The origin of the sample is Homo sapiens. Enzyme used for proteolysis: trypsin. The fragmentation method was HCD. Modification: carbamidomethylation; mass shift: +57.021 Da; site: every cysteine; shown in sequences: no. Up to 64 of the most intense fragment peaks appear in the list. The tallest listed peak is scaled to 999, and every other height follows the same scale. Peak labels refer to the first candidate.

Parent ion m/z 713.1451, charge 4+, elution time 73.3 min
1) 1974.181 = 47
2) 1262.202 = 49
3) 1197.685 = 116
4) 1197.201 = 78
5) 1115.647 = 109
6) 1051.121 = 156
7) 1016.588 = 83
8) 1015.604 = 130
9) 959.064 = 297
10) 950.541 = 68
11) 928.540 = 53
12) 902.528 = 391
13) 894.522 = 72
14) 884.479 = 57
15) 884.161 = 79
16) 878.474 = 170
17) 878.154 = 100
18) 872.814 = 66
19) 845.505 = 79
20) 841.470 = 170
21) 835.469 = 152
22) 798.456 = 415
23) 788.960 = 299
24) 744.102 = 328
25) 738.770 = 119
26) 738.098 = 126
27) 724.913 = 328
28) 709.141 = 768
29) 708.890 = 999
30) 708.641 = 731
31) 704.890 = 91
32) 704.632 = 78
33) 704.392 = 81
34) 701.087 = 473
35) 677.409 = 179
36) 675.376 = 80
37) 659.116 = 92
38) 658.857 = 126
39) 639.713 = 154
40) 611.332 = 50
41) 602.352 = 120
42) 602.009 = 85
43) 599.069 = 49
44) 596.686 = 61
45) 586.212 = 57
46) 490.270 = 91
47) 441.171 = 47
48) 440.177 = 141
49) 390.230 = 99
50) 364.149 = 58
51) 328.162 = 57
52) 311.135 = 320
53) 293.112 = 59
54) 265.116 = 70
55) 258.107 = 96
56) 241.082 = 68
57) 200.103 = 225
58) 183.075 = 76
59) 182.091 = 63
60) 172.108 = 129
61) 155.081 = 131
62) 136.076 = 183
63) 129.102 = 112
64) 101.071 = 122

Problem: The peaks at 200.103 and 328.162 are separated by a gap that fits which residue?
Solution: With a residue mass of 128.059, glutamine (Q) matches the gap of 128.059.

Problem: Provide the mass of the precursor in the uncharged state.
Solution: The neutral mass is 2848.551 Da, from (m/z − 1.00728) × 4.

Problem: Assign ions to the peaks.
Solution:
- 708.890: prec-NH3++++
- 709.141: prec-NH3++++ 13C
- 708.641: prec-H2O++++
- 701.087: y18+++
- 798.456: y20+++
- 902.528: y15++
- 744.102: y19+++
- 724.913: y12++
- 311.135: b3-NH3
- 788.960: y13++
- 959.064: y16++
- 200.103: b2
- 136.076: imm(Y)
- 677.409: y17+++
- 841.470: y21+++
- 1051.121: y18++
- 639.713: y16+++
- 440.177: b4-NH3
- 1015.604: y17++
- 172.108: a2
- 101.071: a1
- 1115.647: y19++
- 390.230: y6++
- 258.107: internal-QE
- 490.270: y8++
- 675.376: y11++
- 884.161: y22+++
- 845.505: y14++
- 183.075: b2-NH3
- 265.116: internal-TY
- 182.091: b2-H2O
- 293.112: internal-EY
- 364.149: internal-YEA
- 328.162: b3
- 611.332: y10++

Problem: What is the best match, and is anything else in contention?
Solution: QAQEYEALLNIKVKLEAEIATYRR 99%

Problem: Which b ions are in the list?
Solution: b2 and b3.

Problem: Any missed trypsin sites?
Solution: The peptide has 3, after K12, K14 and R23.

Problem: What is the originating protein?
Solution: Keratin, type I cytoskeletal 18 (KRT18, P05783), residues 359 to 382.